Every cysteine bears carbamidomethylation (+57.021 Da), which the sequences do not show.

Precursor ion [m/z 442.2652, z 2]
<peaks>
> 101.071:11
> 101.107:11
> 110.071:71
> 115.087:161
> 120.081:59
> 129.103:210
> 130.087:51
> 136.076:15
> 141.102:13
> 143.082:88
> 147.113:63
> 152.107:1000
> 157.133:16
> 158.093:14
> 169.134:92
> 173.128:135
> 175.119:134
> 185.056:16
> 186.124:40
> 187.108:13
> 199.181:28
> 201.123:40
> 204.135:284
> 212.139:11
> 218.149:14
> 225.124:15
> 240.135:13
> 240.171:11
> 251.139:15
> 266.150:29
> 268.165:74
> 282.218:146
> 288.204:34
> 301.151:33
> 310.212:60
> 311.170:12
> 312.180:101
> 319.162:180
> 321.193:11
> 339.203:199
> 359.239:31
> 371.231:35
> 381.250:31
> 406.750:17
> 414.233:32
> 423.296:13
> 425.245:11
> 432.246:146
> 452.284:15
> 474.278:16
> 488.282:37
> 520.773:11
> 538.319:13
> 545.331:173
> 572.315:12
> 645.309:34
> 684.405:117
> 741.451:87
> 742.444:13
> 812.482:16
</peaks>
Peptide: AAK[+68.0262]IIDGK (almost certain)
PTMs: crotonylation on K3; Chemical formula: C40H70N10O12; Theoretical neutral mass: 882.5175 Da; Precursor error: -1.8 ppm; Bond coverage: 7 of 7; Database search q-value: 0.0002
Peaks accounted for:
mz,ion
101.107,Imm-K
115.087,a2
129.103,y1-H2O
130.087,y1-NH3
143.082,b2
147.113,y1
186.124,y2-H2O
187.108,y2-NH3
204.135,y2
301.151,y3-H2O
319.162,y3
321.193,b3-H2O
339.203,b3
371.231,y6^2
381.250,int AK[+68.0262]I
406.750,y7^2
414.233,y4-H2O
423.296,int K[+68.0262]II
432.246,y4
452.284,b4
545.331,y5
741.451,y6
812.482,y7

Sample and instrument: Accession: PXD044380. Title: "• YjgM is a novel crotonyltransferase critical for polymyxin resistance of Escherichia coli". The sample was obtained from Escherichia coli. The sample: material: whole-cell protein; genotype: wild type; extract: crotonyl-lysine peptide enrichment. Digestion: trypsin. The instrument in this experiment was Q Exactive; ions were fragmented by HCD.